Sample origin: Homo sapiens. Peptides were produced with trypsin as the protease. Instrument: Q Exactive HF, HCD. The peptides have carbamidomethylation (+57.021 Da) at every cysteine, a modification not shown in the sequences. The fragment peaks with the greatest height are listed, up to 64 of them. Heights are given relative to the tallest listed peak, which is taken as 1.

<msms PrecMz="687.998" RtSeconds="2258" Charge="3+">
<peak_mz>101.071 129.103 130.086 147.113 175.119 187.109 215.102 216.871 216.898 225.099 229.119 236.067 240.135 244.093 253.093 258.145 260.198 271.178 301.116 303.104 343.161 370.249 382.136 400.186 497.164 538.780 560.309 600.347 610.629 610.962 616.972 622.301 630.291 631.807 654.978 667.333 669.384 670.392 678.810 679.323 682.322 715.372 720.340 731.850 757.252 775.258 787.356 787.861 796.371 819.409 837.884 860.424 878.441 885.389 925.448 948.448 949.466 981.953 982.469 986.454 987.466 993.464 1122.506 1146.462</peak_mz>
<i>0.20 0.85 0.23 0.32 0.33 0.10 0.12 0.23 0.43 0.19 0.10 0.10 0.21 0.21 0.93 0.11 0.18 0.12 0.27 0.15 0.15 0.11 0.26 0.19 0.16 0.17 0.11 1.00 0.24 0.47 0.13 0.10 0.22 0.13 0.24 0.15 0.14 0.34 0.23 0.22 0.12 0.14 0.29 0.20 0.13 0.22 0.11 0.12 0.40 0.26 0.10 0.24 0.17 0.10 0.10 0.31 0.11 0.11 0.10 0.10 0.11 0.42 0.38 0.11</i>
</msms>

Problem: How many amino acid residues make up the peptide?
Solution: 18 residues in total.

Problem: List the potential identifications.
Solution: VDQKEEAGEKEVCGDQIK
Assignment confidence: 0.99
Close rivals: none

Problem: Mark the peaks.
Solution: y1-H2O = 129.103, y14 2+ = 796.371, y1 = 147.113, y8 = 948.448, y6 = 720.340, int. GDQ = 301.116, y7 = 819.409, y15 2+ = 860.424, y17 3+ = 654.978, y1-NH3 = 130.086, imm. Q = 101.071, y13 2+ = 731.850, y2 = 260.198, y9 2+ = 538.780, y12 2+ = 667.333, b3 = 343.161, y11 2+ = 631.807, precursor-NH3 3+ = 682.322, b2 = 215.102, y14-NH3 2+ = 787.861, y5 = 560.309, y3-H2O = 370.249, y17 2+ = 981.953, y14-H2O 2+ = 787.356, b11 2+ = 622.301, b15 2+ = 837.884, b9 = 986.454, a2 = 187.109
Further peaks fit a co-eluting peptide: DHEDYDPQTVR [z=2] - y1 = 175.119, b2 = 253.093, b3 = 382.136, b4 = 497.164, y5 = 600.347, b6 = 775.258, y7 = 878.441, y8 = 993.464, y9 = 1122.506